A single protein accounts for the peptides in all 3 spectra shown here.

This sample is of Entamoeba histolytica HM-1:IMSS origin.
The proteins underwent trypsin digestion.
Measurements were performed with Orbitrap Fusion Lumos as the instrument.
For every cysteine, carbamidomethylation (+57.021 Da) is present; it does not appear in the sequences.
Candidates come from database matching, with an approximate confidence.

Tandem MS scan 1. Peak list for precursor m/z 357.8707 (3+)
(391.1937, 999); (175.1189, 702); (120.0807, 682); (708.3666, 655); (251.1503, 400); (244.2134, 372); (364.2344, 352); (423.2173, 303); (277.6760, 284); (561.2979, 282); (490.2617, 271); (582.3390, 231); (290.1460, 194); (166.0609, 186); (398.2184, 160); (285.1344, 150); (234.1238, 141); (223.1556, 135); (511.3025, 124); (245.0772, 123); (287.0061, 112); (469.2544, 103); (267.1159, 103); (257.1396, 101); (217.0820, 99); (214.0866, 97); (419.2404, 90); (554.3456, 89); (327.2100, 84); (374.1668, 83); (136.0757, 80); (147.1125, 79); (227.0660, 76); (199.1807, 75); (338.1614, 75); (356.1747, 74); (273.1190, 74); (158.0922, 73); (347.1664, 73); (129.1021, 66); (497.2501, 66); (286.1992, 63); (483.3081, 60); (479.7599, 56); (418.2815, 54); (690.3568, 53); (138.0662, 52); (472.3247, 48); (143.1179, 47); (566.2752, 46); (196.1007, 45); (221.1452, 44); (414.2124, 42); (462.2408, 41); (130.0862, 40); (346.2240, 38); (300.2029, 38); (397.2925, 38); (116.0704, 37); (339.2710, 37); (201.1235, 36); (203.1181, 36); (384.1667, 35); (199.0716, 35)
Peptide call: LLHFAVTDR
Match confidence: very high
Explained peaks: 120.0807 is immonium F; 158.0922 is y_1-17; 175.1189 is y_1; 196.1007 is y_3(2+); 199.0716 is int TD-18; 199.1807 is a_2; 201.1235 is int VT; 217.0820 is int TD; 223.1556 is int LH-28; 251.1503 is int LH; 257.1396 is int HF-28; 273.1190 is y_2-17; 285.1344 is int HF; 290.1460 is y_2; 346.2240 is b_3-18; 356.1747 is int HFA; 364.2344 is b_3; 374.1668 is y_3-17; 391.1937 is y_3; 398.2184 is int LHF; 414.2124 is y_7-18(2+); 423.2173 is y_7(2+); 469.2544 is int LHFA; 479.7599 is y_8(2+); 483.3081 is a_4; 490.2617 is y_4; 511.3025 is b_4; 554.3456 is a_5; 561.2979 is y_5; 582.3390 is b_5; 690.3568 is y_6-18; 708.3666 is y_6

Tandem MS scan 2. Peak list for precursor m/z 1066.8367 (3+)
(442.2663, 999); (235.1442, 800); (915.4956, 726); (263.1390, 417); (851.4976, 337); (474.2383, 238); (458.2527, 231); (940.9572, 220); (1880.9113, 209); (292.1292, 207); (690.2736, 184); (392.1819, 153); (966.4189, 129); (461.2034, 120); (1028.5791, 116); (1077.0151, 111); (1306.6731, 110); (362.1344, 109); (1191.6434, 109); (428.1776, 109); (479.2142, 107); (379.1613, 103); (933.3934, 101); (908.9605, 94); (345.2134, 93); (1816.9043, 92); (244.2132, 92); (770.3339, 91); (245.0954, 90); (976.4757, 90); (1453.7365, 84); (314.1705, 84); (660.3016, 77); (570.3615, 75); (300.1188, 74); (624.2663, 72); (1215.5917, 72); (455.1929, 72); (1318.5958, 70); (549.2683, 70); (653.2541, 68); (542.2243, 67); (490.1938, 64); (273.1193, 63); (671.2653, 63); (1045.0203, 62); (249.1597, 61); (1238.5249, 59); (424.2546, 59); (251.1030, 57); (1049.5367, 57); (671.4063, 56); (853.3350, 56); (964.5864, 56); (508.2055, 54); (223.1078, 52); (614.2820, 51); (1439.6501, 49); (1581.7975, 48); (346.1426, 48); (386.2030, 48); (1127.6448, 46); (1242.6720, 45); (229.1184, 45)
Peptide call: YVESYQYISNAPSDQFDYLPM[+15.9949]TKPPTK
Match confidence: very high
Explained peaks: 223.1078 is int SY-28; 229.1184 is int VE; 235.1442 is a_2; 245.0954 is int PM[+15.9949]; 251.1030 is int SY; 263.1390 is b_2; 273.1193 is int SNA; 292.1292 is int YQ; 300.1188 is int PSD; 345.2134 is y_3; 346.1426 is int PM[+15.9949]T; 379.1613 is int SYQ; 386.2030 is int ISNA; 392.1819 is b_3; 424.2546 is y_4-18; 428.1776 is int PSDQ; 442.2663 is y_4; 455.1929 is int YQY; 458.2527 is y_8(2+); 461.2034 is b_4-18; 474.2383 is int PM[+15.9949]TK; 479.2142 is b_4; 508.2055 is int ESYQ; 542.2243 is int SYQY; 570.3615 is y_5; 624.2663 is b_5-18; 671.4063 is y_6; 690.2736 is int PSDQFD; 770.3339 is b_6; 851.4976 is y_8-64; 908.9605 is y_16-64(2+); 915.4956 is y_8; 933.3934 is b_7; 940.9572 is y_16(2+); 964.5864 is y_9-64; 976.4757 is y_17(2+); 1028.5791 is y_9; 1045.0203 is y_19-64(2+); 1077.0151 is y_19(2+); 1127.6448 is y_10-64; 1191.6434 is y_10; 1242.6720 is y_11-64; 1306.6731 is y_11; 1318.5958 is b_11; 1453.7365 is y_12; 1581.7975 is y_13; 1816.9043 is y_16-64; 1880.9113 is y_16

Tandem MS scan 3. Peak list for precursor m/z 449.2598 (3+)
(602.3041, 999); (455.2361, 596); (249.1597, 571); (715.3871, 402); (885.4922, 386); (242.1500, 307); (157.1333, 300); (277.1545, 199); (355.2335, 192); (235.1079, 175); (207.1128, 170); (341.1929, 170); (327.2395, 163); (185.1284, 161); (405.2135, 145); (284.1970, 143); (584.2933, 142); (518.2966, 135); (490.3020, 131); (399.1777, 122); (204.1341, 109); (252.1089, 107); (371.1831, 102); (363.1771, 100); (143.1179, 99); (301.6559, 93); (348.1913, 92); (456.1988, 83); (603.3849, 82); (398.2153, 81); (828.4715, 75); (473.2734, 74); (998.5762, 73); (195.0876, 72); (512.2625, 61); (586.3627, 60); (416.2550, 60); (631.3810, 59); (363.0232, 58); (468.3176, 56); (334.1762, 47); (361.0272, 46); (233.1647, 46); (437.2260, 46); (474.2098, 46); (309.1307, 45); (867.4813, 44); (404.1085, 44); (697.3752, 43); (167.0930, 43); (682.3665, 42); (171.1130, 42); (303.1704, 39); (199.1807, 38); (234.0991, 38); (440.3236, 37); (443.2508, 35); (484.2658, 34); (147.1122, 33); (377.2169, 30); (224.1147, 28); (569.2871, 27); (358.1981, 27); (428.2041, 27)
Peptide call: LYALGLIFGGHGK
Match confidence: very high
Explained peaks: 143.1179 is int LG-28; 147.1122 is y_1; 157.1333 is int AL-28; 167.0930 is int GH-28; 171.1130 is int LG; 185.1284 is int AL; 195.0876 is int GH; 204.1341 is y_2; 207.1128 is int YA-28; 235.1079 is int YA; 242.1500 is int ALG; 249.1597 is a_2; 252.1089 is int GGH; 277.1545 is b_2; 284.1970 is int LGL; 301.6559 is y_6(2+); 309.1307 is int GGHG; 341.1929 is y_3; 348.1913 is b_3; 355.2335 is int ALGL; 358.1981 is y_7(2+); 398.2153 is y_4; 399.1777 is int FGGH; 405.2135 is int YALG; 443.2508 is y_9(2+); 455.2361 is y_5; 490.3020 is a_5; 518.2966 is b_5; 602.3041 is y_6; 603.3849 is a_6; 631.3810 is b_6; 715.3871 is y_7; 828.4715 is y_8; 885.4922 is y_9; 998.5762 is y_10

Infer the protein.
Uncharacterized protein (EHI_049680, C4LUG9).

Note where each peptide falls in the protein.
LYALGLIFGGHGK (382-394), LLHFAVTDR (545-553), YVESYQYISNAPSDQFDYLPMTKPPTK (740-766).

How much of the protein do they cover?
Coverage 5% (49/909 residues).